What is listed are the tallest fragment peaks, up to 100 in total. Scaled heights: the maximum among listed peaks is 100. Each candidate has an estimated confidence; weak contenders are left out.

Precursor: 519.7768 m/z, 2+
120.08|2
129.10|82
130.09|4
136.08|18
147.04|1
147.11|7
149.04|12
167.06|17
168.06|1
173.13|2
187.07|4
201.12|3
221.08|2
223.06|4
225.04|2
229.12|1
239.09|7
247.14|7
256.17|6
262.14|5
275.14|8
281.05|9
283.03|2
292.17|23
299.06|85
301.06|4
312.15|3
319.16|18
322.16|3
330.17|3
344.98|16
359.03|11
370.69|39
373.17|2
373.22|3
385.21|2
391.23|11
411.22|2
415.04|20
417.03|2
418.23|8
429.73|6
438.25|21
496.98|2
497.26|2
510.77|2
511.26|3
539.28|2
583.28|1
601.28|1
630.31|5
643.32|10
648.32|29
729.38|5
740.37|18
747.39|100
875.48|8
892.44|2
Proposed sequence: YKVETVGDK
Estimated probability: 99%
Mods: none; Formula: C46H75N11O16; Calculated mass: 1037.5393 Da; Error: -0.3 ppm; Bonds covered: 7 of 8; From protein: Guanylate cyclase soluble subunit beta-1 (GUCY1B1, Q02153); Stretches of unproven order: E4-T5
Fragment ions:
129.10 → y_1-H2O
130.09 → y_1-NH3
136.08 → immonium Y
147.11 → y_1
173.13 → int TV-CO
201.12 → int TV
229.12 → int VE
262.14 → y_2
275.14 → b_2-NH3
292.17 → b_2
312.15 → int VET-H2O
319.16 → y_3
330.17 → int VET
373.17 → int TVGD
373.22 → b_3-H2O
391.23 → b_3
418.23 → y_4
429.73 → y_8-NH3++
438.25 → y_8++
510.77 → precursor-H2O++
511.26 → precursor-NH3++
630.31 → y_6-H2O
648.32 → y_6
729.38 → y_7-H2O
747.39 → y_7
875.48 → y_8
892.44 → b_8

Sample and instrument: The sample derives from Homo sapiens. MS2 fragmentation method: HCD.